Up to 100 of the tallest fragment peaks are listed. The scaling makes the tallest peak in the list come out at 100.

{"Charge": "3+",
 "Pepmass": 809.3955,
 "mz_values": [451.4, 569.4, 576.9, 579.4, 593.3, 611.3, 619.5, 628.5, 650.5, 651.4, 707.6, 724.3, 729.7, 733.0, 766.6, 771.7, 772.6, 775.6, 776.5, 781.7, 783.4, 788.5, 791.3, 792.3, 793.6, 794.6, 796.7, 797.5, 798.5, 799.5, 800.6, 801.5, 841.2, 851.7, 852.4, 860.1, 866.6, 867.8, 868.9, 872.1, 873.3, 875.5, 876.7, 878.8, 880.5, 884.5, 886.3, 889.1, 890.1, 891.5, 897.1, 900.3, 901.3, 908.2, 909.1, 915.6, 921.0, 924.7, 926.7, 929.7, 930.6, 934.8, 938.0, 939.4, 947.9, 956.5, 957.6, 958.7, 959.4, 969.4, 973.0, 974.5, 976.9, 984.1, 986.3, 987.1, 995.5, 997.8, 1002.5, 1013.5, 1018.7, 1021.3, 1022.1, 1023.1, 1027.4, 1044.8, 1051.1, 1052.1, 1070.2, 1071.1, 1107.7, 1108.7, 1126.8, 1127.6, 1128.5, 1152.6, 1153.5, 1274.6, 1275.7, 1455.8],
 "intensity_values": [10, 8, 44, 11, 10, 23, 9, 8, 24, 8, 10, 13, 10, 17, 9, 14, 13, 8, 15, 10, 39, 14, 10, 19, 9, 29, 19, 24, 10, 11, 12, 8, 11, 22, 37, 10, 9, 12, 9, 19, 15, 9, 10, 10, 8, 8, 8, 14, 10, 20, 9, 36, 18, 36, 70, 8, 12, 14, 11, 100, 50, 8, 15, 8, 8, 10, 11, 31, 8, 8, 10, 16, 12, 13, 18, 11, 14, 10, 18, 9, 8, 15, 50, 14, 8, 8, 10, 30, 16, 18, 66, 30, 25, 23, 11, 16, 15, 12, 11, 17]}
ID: ATPIEVLC[Carbamidomethyl]ENFPEEFAQYLR, probability 0.99
Chemical formula: C110H164N26O34S; Theoretical neutral mass: 2425.1624 Da; Precursor mass error: +0.9 ppm; Matched intensity: 20%; Bonds covered: 10 of 19; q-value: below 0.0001
Marked peaks: 451.4 y3, 576.9 y9^2+, 579.4 y4, 611.3 b6, 650.5 y5 or y10^2+, 707.6 y11^2+, 797.5 y6, 798.5 y6 isotope, 866.6 b8-H2O, 884.5 b8, 889.1 b15^2+, 908.2 y14^2+, 915.6 b16-H2O^2+, 924.7 b16^2+, 926.7 y7, 1013.5 b9, 1070.2 b18^2+ or y17-H2O^2+, 1126.8 b19^2+, 1152.6 y9, 1274.6 b11, 1275.7 b11 isotope

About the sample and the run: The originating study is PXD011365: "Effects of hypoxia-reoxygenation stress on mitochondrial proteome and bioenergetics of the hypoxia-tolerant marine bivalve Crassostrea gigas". The sample material stems from Magallana gigas. Conditions of this sample: material: gill mitochondria; extract: phosphoprotein-enriched mitochondrial proteins. Protein digestion was performed with trypsin. Fragments were measured at unit resolution, so match them within 0.5 m/z.